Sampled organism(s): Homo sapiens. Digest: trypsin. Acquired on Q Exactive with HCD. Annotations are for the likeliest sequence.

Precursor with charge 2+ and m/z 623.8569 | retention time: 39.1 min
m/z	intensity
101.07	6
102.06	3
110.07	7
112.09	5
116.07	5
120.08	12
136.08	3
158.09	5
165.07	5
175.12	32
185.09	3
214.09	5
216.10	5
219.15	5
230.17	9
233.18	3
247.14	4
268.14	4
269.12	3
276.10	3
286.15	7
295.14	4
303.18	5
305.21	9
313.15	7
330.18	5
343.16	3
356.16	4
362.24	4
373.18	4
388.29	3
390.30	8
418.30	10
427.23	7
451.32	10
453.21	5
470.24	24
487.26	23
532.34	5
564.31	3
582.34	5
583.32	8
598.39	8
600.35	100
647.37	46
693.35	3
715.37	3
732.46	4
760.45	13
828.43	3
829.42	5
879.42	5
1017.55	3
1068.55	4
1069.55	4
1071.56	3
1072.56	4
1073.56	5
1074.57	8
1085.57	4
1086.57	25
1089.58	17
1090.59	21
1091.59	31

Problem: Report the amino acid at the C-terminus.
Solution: Arginine, R.

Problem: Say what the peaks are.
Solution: 175.12 = y1+ | 303.18 = y2+ | 487.26 = y4+ | 600.35 = y5+ | 715.37 = y6+ | 829.42 = y7+ | 418.30 = b1+ | 532.34 = b2+ | 647.37 = b3+ | 760.45 = b4+ | 158.09 = y1-NH3+ | 286.15 = y2-NH3+ | 373.18 = y3-NH3+ | 470.24 = y4-NH3+ | 582.34 = y5-H2O+ | 583.32 = y5-NH3+ | 390.30 = a1+ | 732.46 = a4+ | 185.09 = int. PS | 216.10 = int. SQ | 295.14 = int. PSQ-H2O | 313.15 = int. PSQ | 343.16 = int. NDL | 101.07 = immonium Q | 112.09 = immonium R-NH3 | 305.21 = intact tag

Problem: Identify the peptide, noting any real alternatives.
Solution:
- (tmtpro)-LNDLPSQR [99%]

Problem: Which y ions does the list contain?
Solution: y1, y2, y4, y5, y6 and y7.

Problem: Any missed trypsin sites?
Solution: It has none.

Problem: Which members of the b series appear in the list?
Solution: b1, b2, b3 and b4.

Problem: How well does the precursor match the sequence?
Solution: Compared with the calculated m/z (623.8574), the error amounts to -0.8 ppm.